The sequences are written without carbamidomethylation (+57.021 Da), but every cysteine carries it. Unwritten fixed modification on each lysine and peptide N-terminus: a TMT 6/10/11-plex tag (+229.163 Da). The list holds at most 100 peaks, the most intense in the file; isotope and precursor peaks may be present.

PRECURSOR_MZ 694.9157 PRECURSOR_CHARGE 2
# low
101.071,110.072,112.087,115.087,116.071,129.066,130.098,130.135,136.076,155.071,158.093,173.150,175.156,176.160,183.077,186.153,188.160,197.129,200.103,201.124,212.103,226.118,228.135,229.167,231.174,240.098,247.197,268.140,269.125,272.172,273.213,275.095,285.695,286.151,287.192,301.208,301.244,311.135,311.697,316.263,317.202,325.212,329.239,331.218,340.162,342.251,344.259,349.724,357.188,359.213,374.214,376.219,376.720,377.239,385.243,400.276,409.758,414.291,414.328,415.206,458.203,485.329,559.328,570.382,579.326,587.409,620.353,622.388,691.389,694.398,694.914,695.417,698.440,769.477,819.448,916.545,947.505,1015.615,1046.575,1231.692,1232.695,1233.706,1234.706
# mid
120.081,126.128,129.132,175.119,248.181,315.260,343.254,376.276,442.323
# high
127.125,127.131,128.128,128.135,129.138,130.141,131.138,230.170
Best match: LVQQAFVAQR
How sure: 99%
Modified residues: only the fixed ones | Elemental formula: C60[13C]4H106N17[15N]O16 | Calculated monoisotopic mass: 1387.8139 Da | Precursor mass error: +2.1 ppm | Explained intensity: 73% | Backbone bonds with an ion: 8 of 9 | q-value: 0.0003 | Source protein: Adenylyl cyclase-associated protein (EMIHUDRAFT_466266, R1CZS5) | Position in protein: 78-87
Identified fragments: 101.07 [imm. Q]; 112.09 [imm. R-NH3]; 120.08 [imm. F]; 126.13 [reporter]; 127.13 [reporter]; 127.13 [reporter]; 128.13 [reporter]; 128.14 [reporter]; 129.13 [reporter]; 129.14 [reporter]; 130.14 [reporter]; 130.14 [reporter]; 131.14 [reporter]; 158.09 [y1-NH3]; 175.12 [y1]; 230.17 [tag ion]; 231.17 [tag ion iso1]; 286.15 [y2-NH3]; 315.26 [a1]; 316.26 [a1 iso1]; 343.25 [b1]; 344.26 [b1 iso1]; 357.19 [y3-NH3]; 374.21 [y3]; 414.33 [a2]; 442.32 [b2]; 570.38 [b3]; 620.35 [y5]; 691.39 [y6]; 694.91 [precursor++]; 695.42 [precursor++ iso1]; 698.44 [b4]; 769.48 [b5]; 819.45 [y7]; 916.55 [b6]; 947.51 [y8]; 1015.62 [b7]; 1046.58 [y9]

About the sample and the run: Species sampled: Emiliania huxleyi. Protease for the digest: trypsin. Acquisition details: instrument Q Exactive HF, fragmentation HCD.